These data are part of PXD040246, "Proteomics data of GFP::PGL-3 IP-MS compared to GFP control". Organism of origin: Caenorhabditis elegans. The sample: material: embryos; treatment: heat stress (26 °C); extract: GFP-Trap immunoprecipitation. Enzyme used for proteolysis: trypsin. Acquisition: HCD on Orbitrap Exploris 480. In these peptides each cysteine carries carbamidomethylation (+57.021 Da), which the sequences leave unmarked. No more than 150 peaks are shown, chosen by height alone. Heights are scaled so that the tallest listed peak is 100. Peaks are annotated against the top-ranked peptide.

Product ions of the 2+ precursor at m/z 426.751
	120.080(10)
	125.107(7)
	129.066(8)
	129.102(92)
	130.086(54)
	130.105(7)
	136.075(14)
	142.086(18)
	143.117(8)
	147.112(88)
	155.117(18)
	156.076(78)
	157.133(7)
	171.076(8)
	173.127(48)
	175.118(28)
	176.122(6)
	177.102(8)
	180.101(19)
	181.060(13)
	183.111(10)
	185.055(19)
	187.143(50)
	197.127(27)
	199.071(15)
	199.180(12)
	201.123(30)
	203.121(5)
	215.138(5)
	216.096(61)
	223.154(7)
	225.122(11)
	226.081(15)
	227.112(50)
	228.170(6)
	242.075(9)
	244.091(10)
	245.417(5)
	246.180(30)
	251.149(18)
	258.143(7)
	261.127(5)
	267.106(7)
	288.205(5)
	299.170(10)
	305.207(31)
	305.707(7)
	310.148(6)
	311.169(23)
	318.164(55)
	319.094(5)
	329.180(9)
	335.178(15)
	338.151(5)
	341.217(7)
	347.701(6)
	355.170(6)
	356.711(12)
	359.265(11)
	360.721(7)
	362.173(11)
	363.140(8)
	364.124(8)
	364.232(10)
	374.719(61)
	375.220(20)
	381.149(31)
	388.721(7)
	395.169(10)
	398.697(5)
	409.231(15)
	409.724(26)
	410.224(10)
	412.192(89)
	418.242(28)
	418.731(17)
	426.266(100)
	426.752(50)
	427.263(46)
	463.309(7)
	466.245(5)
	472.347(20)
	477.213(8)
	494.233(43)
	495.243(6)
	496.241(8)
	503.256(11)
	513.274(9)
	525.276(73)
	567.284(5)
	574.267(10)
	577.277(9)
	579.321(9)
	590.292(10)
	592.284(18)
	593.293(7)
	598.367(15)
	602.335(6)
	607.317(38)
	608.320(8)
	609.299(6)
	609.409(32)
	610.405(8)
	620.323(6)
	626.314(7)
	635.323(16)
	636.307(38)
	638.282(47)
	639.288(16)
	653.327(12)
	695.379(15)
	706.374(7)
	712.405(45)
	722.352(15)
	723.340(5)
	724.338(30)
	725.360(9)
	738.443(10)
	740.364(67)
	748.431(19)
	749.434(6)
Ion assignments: y1-H2O = 129.10, y1-NH3 = 130.09, y1-H2O isotope = 130.11, y1 = 147.11, a2 = 216.10, b2-H2O = 226.08, y2-H2O = 228.17, b2 = 244.09, y2 = 246.18, y5²⁺ = 305.21, y5²⁺ isotope = 305.71, y3 = 359.27, y6-H2O²⁺ = 360.72, b3-H2O = 363.14, b3-NH3 = 364.12, internal HLI = 364.23, b3 = 381.15, y4 = 472.35, b4 = 494.23, a5 = 579.32, b5-NH3 = 590.29, b5 = 607.32, b5 isotope = 608.32, y5 = 609.41, y6 = 738.44
Peptide call: NEHLIVK
Confidence: 99%
PTMs: none | Formula: C38H65N11O11 | Theoretical neutral mass: 851.4865 Da | Matched intensity: 26% | Bonds covered: 6 of 6 | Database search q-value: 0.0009 | Protein match: Small ribosomal subunit protein uS10 (rps-20, Q8WQA8) | Taxon: Caenorhabditis elegans